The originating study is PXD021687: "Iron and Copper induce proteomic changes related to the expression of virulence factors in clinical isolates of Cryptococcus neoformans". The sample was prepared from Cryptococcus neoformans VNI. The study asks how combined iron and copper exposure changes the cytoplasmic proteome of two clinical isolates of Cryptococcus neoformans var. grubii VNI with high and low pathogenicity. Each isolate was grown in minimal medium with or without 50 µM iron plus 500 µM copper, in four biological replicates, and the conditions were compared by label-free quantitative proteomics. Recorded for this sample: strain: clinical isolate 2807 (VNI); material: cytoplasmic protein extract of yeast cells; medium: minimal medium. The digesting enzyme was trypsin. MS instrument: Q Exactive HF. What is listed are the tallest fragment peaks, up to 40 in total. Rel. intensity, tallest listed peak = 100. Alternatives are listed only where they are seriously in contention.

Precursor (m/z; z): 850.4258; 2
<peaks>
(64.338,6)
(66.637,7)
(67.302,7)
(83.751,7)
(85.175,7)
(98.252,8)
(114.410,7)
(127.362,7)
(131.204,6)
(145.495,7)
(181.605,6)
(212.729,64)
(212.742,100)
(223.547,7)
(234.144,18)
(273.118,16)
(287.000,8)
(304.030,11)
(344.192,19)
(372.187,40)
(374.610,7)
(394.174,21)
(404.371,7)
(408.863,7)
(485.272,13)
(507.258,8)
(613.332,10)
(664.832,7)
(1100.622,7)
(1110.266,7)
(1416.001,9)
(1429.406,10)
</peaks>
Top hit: GTNVIGAHSVQELC[Carbamidomethyl]SK
Estimated confidence: 0.90
Other possibilities: none in contention
Mods: carbamidomethylation on C14
Calculated mass: 1698.8359 Da
Precursor mass error: +0.7 ppm
Backbone bonds with an ion: 7 of 15
Measured neutral mass: 1698.837 Da
Order not shown by the fragments: G1-N3, G6-A7, H8-E12, S15-K16
Identified fragments:
ion	m/z
b4	372.19
y3	394.17
a4	344.19
y2	234.14
b3	273.12
b5	485.27
b7	613.33
y4	507.26
y12^2	664.83